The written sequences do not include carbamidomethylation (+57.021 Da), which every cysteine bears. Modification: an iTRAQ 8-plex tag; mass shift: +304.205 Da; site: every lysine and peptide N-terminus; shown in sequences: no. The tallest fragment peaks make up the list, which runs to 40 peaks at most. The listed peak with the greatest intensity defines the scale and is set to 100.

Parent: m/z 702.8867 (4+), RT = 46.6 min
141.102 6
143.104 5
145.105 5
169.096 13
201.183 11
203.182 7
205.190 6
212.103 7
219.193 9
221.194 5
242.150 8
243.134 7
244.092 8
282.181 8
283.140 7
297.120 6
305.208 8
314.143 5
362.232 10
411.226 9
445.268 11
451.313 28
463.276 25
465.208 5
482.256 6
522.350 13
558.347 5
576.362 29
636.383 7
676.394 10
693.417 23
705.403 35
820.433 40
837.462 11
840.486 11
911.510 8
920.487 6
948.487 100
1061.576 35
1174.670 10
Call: GTLEDQIIQANPALEAFGNAK [99%]
Mods: only the fixed ones
Intensity explained: 86%
Backbone bonds with an ion: 14 of 20
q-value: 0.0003
Assigned peaks: 948.487 [b6], 820.433 [b5], 705.403 [b4], 1061.576 [b7], 576.362 [b3], 451.313 [y1], 463.276 [b2], 693.417 [y4], 522.350 [y2], 169.096 [int. PA], 445.268 [b2-H2O], 840.486 [y5], 362.232 [b1], 1174.670 [b8], 676.394 [y4-NH3], 242.150 [int. QI], 911.510 [y6], 305.208 [tag ion], 244.092 [int. DQ], 282.181 [int. PAL], 243.134 [int. LE], 636.383 [y3], 212.103 [int. NP], 283.140 [int. ANP], 482.256 [int. PALEA], 141.102 [int. PA-CO], 920.487 [a6], 314.143 [int. QAN], 558.347 [b3-H2O]

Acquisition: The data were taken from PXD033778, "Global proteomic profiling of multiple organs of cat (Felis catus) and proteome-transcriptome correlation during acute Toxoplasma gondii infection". The sample was taken from Felis catus. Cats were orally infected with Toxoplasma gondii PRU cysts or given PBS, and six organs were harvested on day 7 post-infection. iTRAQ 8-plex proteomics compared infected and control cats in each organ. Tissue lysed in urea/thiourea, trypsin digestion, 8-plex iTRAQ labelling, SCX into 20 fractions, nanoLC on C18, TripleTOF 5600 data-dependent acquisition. Conditions of this sample: time: 7 days post-infection. Enzyme: trypsin. Instrument used: TripleTOF 5600.